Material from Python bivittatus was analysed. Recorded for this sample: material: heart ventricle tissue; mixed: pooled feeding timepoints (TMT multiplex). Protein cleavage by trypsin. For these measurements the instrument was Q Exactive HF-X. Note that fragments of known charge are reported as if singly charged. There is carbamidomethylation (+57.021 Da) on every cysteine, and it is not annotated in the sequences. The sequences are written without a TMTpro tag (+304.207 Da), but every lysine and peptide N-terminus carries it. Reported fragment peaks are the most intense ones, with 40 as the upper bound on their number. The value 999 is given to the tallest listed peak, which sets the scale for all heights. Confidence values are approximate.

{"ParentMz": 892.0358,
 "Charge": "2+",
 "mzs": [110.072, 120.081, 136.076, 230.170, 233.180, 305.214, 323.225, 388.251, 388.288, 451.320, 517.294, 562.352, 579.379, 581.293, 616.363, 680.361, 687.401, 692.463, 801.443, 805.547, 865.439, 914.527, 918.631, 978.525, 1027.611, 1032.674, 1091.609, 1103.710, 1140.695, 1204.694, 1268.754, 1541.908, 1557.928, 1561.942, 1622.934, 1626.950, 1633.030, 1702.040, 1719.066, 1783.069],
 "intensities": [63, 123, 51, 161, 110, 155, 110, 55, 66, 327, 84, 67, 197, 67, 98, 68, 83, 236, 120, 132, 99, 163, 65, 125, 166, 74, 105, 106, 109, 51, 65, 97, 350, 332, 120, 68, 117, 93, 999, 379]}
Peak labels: tag ion = 305.214; y1 = 451.320; b2-CH4SO = 517.294; y2-NH3 = 562.352; y2 = 579.379; b2 = 581.293; b3-CH4SO = 616.363; b3 = 680.361; b4-CH4SO = 687.401; y3 = 692.463; b5-CH4SO = 801.443; y4 = 805.547; b5 = 865.439; b6-CH4SO = 914.527; y5 = 918.631; b6 = 978.525; b7-CH4SO = 1027.611; y6 = 1032.674; b7 = 1091.609; y7 = 1103.710; b8-CH4SO = 1140.695; b8 = 1204.694; b9-CH4SO = 1268.754; precursor = 1783.069
Match: M(+15.99)EVANLLLQK
Match confidence: almost certain
Mods: oxidation on M1
Elemental formula: C67[13C]14H141N15[15N]4O22S
Precursor mass error: +0.0 ppm
Matched intensity: 52%
Cleavages seen: 8 of 9
Protein: Ankyrin-3 isoform X22 (ANK3, A0A9F5N0V8)
Organism: Python bivittatus
Precursor neutral mass: 1782.057 Da
Residues the ladder does not order: M1-E2